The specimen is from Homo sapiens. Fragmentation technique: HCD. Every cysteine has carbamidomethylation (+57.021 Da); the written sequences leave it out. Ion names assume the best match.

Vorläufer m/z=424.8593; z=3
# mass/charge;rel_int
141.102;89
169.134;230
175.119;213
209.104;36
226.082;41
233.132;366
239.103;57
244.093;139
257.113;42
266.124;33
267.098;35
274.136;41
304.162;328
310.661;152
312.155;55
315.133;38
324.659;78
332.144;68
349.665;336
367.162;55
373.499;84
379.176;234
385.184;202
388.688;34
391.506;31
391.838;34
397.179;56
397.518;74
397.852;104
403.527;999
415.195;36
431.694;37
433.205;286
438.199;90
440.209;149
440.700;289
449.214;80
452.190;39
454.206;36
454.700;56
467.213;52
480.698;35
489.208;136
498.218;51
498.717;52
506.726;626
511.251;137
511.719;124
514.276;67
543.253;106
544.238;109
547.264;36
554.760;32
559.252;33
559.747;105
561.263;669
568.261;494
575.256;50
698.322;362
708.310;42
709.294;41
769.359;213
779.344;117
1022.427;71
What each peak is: 403.527 p-64^3, 561.263 y4, 506.726 y8^2, 233.132 a2, 698.322 y5, 349.665 y5^2, 304.162 y2, 440.700 y7-17^2, 433.205 y3, 769.359 y6, 175.119 y1, 385.184 y6^2, 440.209 y7-18^2, 244.093 DQ internal, 511.251 b5-64, 544.238 y4-17, 543.253 y4-18, 449.214 y7^2, 312.155 b3-64, 498.717 y8-17^2 M+1, 498.218 y8-17^2, 452.190 DQAH internal, 315.133 DQA internal, 415.195 y3-18, 209.104 AH internal, 266.124 HQ internal, 554.760 y9-17^2
ID: M(ox)IDQAHQEER
Est. probability: 0.99
Modified residues: oxidation on M1; Precursor error: -0.3 ppm; Intensity explained: 65%; Bond coverage: 8 of 9; Organism: Homo sapiens; Observed mass: 1271.556 Da